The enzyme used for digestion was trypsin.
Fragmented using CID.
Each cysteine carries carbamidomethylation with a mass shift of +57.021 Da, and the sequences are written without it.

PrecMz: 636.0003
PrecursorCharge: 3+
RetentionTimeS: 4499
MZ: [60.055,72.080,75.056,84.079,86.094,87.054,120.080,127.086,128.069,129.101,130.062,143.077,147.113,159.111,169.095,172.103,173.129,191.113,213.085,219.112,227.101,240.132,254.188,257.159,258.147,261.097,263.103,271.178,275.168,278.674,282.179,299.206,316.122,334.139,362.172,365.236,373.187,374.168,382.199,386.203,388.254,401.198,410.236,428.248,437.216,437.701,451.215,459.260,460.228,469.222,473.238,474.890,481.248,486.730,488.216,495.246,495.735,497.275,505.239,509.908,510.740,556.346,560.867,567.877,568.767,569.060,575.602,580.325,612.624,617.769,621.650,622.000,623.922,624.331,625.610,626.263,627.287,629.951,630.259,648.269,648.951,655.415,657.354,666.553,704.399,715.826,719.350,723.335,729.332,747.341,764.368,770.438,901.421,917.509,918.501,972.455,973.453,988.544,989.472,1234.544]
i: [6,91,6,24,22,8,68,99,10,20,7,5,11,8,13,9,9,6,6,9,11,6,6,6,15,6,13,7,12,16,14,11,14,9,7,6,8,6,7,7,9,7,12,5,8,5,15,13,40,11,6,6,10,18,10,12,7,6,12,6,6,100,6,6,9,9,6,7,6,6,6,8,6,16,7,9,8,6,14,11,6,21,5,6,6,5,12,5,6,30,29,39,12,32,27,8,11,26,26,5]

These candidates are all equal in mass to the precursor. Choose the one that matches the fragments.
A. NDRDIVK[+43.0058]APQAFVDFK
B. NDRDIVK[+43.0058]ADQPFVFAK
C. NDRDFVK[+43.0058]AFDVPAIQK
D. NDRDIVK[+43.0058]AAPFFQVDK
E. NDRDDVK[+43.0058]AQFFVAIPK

Chosen: C (NDRDFVK[+43.0058]AFDVPAIQK). Looking at matched b and y ions, we get 1 for A, 1 for B, 17 for C, 1 for D and 1 for E.

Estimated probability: 90%
Labelled peaks: 556.346 -> y5 | 72.080 -> imm(V) | 120.080 -> imm(F) | 770.438 -> y7 | 917.509 -> y8 | 747.341 -> b6 | 988.544 -> y9 | 989.472 -> b8 | 84.079 -> imm(K-NH3) | 86.094 -> imm(L/I) | 655.415 -> y6 | 129.101 -> y1-H2O | 486.730 -> b8-NH3++ | 278.674 -> y5++ | 258.147 -> y2-NH3 | 451.215 -> b7-NH3++ | 316.122 -> b5-NH3++ | 282.179 -> int PAI | 630.259 -> b5-H2O | 263.103 -> int DF | 459.260 -> y8++ | 169.095 -> int PA | 410.236 -> int PAIQ | 495.246 -> b8++ | 275.168 -> y2 | 719.350 -> a6 | 901.421 -> b7-NH3 | 505.239 -> int K[+43.0058]AFD | 648.269 -> b5 | 147.113 -> y1 | 388.254 -> y3 | 568.767 -> b9++ | 334.139 -> int AFD | 219.112 -> int AF | 87.054 -> a1 | 972.455 -> b8-NH3 | 271.178 -> int VK[+43.0058] | 362.172 -> int DFV | 580.325 -> y10++ | 617.769 -> b10-NH3++ | 374.168 -> b6++ | 729.332 -> b6-H2O | 257.159 -> y2-H2O | 1234.544 -> b10-NH3 | 715.826 -> b12-NH3++